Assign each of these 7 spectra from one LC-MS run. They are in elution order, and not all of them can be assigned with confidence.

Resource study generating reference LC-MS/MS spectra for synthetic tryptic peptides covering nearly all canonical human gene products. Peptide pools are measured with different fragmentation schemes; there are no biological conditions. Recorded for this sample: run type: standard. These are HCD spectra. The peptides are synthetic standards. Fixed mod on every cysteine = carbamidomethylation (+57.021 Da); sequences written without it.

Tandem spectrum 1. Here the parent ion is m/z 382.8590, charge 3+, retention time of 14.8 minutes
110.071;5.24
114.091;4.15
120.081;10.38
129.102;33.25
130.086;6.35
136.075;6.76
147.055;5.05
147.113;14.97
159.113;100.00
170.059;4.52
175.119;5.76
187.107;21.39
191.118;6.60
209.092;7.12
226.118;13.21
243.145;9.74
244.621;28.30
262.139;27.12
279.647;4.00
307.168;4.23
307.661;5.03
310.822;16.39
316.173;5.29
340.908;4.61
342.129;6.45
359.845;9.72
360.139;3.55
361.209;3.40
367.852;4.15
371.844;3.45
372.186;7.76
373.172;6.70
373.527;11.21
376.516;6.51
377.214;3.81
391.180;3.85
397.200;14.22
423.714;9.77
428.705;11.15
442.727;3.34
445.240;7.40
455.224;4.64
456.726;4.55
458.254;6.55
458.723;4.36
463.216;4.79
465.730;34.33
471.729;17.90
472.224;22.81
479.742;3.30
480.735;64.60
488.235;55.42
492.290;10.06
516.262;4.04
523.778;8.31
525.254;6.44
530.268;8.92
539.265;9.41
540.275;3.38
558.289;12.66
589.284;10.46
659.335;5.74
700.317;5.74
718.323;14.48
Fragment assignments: y(1) +K (147.11), y(2) +D (262.14), y(3) +E (391.18), y(4) +P (488.24), y(4)²⁺ (244.62), y(5) +T (589.28), y(6) +E (718.32), y(7)²⁺ +K (423.71), y(8)²⁺ +N (480.74), y(9)²⁺ +V (530.27), b(2) +SV (187.11), b(5) +NKE (558.29), b(5)²⁺ (279.65), b(6) +T (659.34), y(1)-H2O (129.10), y(1)-NH3 (130.09), y(3)-H2O (373.17), y(6)-H2O (700.32), y(8)-H2O²⁺ (471.73), y(8)-NH3²⁺ (472.22), b(5)-H2O (540.28), a(2) (159.11), int. NK (243.15), int. PED (342.13), int. NKE (372.19)
Possible identities:
1. SVNKETPEDK - 99%
Error: -1.1 ppm; Measured neutral mass: 1145.555 Da

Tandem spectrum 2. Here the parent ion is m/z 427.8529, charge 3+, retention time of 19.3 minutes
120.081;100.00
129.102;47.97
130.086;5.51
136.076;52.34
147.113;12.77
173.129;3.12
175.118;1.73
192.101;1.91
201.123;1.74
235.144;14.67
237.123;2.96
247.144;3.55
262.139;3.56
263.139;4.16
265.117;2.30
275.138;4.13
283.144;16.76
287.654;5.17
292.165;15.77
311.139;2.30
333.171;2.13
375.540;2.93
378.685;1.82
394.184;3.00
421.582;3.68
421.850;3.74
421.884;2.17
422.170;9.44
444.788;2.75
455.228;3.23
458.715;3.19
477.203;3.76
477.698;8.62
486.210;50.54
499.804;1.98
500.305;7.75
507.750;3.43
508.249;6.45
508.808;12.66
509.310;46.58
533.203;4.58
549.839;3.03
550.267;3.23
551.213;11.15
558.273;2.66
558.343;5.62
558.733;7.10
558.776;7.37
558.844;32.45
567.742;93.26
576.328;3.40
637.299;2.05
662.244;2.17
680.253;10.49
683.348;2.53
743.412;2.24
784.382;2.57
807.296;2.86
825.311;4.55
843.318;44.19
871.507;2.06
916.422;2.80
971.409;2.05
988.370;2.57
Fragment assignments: y(1) +K (147.11), y(2) +D (262.14), y(3) +C (422.17), y(4) +E (551.21), y(5) +E (680.25), y(6) +Y (843.32), y(7) +K (971.41), y(7)²⁺ (486.21), y(8)²⁺ +Y (567.74), b(2) +FY (311.14), y(1)-H2O (129.10), y(1)-NH3 (130.09), y(4)-H2O (533.20), y(5)-H2O (662.24), y(6)-H2O (825.31), y(7)-H2O²⁺ (477.20), y(7)-NH3²⁺ (477.70), y(8)-H2O²⁺ (558.73), a(2) (283.14), p-H2O³⁺ (421.85), int. YK (292.17), int. YKY (455.23), imm(F) (120.08), imm(Y) (136.08)
Possible identities:
1. FYKYEECDK - 99%
Error: -1.1 ppm; Measured neutral mass: 1280.537 Da

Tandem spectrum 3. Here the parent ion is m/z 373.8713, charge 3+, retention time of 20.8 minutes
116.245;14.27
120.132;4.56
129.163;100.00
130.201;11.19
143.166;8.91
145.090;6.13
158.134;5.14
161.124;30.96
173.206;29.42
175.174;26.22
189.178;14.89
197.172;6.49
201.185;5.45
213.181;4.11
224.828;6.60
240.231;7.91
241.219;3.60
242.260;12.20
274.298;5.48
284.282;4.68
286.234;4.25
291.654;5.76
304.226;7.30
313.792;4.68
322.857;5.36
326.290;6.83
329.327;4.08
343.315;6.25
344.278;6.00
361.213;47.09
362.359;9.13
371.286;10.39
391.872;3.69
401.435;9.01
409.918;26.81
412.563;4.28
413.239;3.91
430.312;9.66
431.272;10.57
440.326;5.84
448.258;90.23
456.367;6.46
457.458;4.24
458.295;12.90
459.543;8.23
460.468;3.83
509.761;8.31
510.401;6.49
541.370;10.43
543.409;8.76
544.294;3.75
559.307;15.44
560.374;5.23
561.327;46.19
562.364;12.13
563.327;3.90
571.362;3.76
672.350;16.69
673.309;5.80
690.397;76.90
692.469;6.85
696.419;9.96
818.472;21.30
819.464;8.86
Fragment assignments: b(5) (559.31), y(6)-NH3 (673.31), b(4)-NH3 (413.24)
Possible identities:
1. TSLKEISGER - 60%
Measured neutral mass: 1118.592 Da

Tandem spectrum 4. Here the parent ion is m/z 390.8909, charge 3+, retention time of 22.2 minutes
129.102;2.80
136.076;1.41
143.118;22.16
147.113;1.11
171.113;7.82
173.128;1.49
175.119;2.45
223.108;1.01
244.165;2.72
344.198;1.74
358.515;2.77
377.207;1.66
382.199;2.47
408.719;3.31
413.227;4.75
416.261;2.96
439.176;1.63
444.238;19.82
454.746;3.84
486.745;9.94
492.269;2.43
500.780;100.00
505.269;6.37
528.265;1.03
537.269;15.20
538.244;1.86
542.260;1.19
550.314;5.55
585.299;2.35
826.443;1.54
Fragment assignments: y(1) +R (175.12), y(3) +LQ (416.26), y(5)²⁺ +RD (344.20), y(6)²⁺ +E (408.72), y(7)²⁺ +A (444.24), y(8)²⁺ +L (500.78), y(9)²⁺ +V (550.31), b(2) +AV (171.11), y(8)-NH3²⁺ (492.27), a(2) (143.12)
Possible identities:
1. AVLAERDLQR - 99%
Error: -0.7 ppm; Measured neutral mass: 1169.651 Da

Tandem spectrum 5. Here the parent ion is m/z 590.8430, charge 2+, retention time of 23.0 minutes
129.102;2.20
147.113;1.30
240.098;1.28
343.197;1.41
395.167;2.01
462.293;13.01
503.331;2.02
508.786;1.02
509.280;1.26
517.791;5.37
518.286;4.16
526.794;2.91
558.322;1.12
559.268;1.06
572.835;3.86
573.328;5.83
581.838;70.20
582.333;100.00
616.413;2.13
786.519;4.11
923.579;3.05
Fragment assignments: y(1) +K (147.11), y(4) +SLR (503.33), y(5) +L (616.41), y(7) +GL (786.52), y(8) +H (923.58), y(8)²⁺ (462.29), b(3) +QEH (395.17), b(9)²⁺ (517.79), y(1)-H2O (129.10), b(2)-H2O (240.10), b(9)-H2O²⁺ (508.79), b(9)-NH3²⁺ (509.28), p-H2O²⁺ (581.84), p-NH3²⁺ (582.33)
Possible identities:
1. QEHGLLSLRK - 99%
Error: -0.8 ppm; Measured neutral mass: 1179.671 Da

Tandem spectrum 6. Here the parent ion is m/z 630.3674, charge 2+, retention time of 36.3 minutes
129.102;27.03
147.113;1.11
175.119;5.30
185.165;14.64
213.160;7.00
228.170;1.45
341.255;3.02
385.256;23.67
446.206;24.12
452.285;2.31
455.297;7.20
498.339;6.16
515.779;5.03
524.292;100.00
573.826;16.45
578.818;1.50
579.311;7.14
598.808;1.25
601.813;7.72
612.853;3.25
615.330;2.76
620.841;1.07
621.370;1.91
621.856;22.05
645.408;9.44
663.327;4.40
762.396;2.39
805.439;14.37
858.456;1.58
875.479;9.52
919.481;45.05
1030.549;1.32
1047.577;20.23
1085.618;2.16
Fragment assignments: y(1) +R (175.12), y(3) +PL (385.26), y(4) +L (498.34), y(5) +F (645.41), y(6) +C (805.44), y(7) +N (919.48), y(8) +K (1047.58), y(8)²⁺ (524.29), y(9)²⁺ +V (573.83), b(2) +LV (213.16), b(3) +K (341.26), b(4) +N (455.30), b(5) +C (615.33), b(6) +F (762.40), b(7) +L (875.48), b(9) +PL (1085.62), y(8)-NH3 (1030.55), y(8)-NH3²⁺ (515.78), b(7)-NH3 (858.46), a(2) (185.17), p-NH3²⁺ (621.86), int. VK (228.17)
Possible identities:
1. LVKNCFLPLR - 99%
Error: -1.4 ppm; Measured neutral mass: 1258.720 Da

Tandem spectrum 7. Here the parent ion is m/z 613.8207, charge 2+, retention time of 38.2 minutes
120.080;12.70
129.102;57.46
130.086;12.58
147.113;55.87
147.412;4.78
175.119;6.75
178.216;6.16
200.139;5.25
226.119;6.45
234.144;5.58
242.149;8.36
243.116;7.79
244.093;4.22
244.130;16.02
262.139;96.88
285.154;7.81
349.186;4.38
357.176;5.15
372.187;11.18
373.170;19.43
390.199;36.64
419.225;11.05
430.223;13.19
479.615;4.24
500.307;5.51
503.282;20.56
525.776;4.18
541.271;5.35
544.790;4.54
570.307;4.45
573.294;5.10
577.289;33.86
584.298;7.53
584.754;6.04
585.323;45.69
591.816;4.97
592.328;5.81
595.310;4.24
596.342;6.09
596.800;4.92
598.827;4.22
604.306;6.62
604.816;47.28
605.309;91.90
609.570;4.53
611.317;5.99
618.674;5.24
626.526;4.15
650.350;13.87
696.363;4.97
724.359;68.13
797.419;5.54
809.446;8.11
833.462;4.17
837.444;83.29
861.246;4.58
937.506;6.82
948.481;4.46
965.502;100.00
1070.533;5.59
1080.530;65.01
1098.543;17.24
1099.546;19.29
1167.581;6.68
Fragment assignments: y(1) +K (147.11), y(2) +D (262.14), y(3) +Q (390.20), y(4) +L (503.28), y(5) +F (650.35), y(6) +F (797.42), y(8) +CI (1070.53), b(3) +RCI (430.22), b(4) +F (577.29), b(5) +F (724.36), b(6) +L (837.44), b(6)²⁺ (419.23), b(7) +Q (965.50), b(8) +D (1080.53), y(1)-H2O (129.10), y(1)-NH3 (130.09), y(2)-H2O (244.13), y(3)-H2O (372.19), y(3)-NH3 (373.17), b(7)-NH3 (948.48), a(5) (696.36), a(6) (809.45), a(7) (937.51), p-H2O²⁺ (604.82), p-NH3²⁺ (605.31), int. LQ (242.15), int. QD (244.09), int. LQD (357.18), imm(F) (120.08)
Possible identities:
1. RCIFFLQDK - 99%
Error: -0.7 ppm; Measured neutral mass: 1225.627 Da